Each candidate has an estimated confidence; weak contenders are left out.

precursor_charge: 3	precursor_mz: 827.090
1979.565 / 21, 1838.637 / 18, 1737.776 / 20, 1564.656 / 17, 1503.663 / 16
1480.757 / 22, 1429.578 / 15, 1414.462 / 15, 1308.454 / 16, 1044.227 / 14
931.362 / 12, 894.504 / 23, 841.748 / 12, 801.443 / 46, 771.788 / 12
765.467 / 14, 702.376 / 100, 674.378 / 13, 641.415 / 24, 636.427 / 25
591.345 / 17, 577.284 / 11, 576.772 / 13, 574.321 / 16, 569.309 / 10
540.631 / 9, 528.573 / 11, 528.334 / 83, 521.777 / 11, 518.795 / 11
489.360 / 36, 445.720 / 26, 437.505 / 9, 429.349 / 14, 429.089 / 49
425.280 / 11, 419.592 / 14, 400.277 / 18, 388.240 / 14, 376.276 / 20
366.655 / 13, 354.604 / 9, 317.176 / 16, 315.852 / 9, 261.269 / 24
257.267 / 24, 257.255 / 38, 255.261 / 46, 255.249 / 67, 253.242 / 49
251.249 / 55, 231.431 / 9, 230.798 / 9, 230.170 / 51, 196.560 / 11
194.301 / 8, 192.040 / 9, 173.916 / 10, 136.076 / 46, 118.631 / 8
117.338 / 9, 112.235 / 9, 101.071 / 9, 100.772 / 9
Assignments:
* 702.376 = b(4)
* 230.170 = cleaved tag
* 801.443 = b(5)
* 136.076 = immonium Y
* 489.360 = y(2)
* 636.427 = y(3)
* 894.504 = y(5)
* 376.276 = y(1)
* 574.321 = b(3)
* 765.467 = y(4)
* 388.240 = b(2)
* 674.378 = a(4)
* 101.071 = immonium Q
Best hit: [TMT6plex]-GTWQVYSQENYEEFLK[TMT6plex]
Conf.: 99%
Theoretical neutral mass: 2478.2473 Da | Explained intensity: 29% | Cleavages seen: 9 of 15 | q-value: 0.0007 | Organism: Cyprinodon variegatus | Precursor neutral mass: 2478.248 Da

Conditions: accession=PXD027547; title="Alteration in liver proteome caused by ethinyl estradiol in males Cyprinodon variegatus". The sample derives from Cyprinodon variegatus. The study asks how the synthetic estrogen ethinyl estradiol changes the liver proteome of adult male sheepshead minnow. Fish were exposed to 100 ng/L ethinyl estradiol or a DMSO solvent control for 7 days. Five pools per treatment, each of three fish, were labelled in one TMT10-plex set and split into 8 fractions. The sample: run type: fraction series; material: liver; sex: male; TMT mix: 5 ethinyl estradiol 100 ng/L pools and 5 solvent control (DMSO) pools; time: 7 days exposure. Peptides were produced with trypsin as the protease. Acquired on LTQ Orbitrap Elite.